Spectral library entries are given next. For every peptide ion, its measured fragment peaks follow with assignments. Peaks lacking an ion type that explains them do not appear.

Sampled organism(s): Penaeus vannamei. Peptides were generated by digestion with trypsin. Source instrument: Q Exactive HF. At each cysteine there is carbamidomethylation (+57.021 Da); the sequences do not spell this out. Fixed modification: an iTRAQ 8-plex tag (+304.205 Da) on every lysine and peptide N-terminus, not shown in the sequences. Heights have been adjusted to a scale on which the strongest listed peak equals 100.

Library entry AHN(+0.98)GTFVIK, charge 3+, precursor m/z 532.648
564.404 36 <y2>
458.231 12 <b6-H2O++>
451.315 71 <y1>
393.704 29 <b5++>
384.699 66 <b5-H2O++>
343.180 23 <b4++>
314.670 21 <b3++>
257.156 14 <b2++>
110.072 100 <imm(H)>
Estimated confidence: 98%